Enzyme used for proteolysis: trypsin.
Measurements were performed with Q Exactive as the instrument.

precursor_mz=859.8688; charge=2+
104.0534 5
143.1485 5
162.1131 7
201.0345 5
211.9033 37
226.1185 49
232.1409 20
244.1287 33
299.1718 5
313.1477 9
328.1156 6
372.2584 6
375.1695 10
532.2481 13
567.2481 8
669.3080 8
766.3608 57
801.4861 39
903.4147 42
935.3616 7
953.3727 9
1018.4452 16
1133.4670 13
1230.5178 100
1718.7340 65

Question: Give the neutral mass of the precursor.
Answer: The value is 1717.723 Da, the product of (m/z − 1.00728) and 2.

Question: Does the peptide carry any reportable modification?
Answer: Yes, it bears deamidation on N7.

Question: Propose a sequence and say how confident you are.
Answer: GSVMNPN(+0.98)DHPHGGGEGR - very strong

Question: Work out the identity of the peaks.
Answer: 104.0534 is immonium M | 226.1185 is b(3)-H2O+ | 232.1409 is y(2)+ | 244.1287 is b(3)+ | 328.1156 is PN(+0.98)D internal | 375.1695 is b(4)+ | 532.2481 is y(6)+ | 567.2481 is y(11)++ | 669.3080 is y(7)+ | 766.3608 is y(8)+ | 903.4147 is y(9)+ | 935.3616 is b(9)-H2O+ | 953.3727 is b(9)+ | 1018.4452 is y(10)+ | 1133.4670 is y(11)+ | 1230.5178 is y(12)+ | 1718.7340 is precursor+

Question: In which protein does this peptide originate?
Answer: Large ribosomal subunit protein uL2 (rplB, P42919), residues 222 to 238.

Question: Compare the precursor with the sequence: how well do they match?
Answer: From the calculated m/z, 859.8686, an error of +0.2 ppm follows.

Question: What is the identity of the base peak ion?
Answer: Identity of m/z 1230.5178: y(12)+ - the last 12 residues (PNDHPHGGGEGR), charge 1+.

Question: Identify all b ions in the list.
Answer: b3, b4 and b9.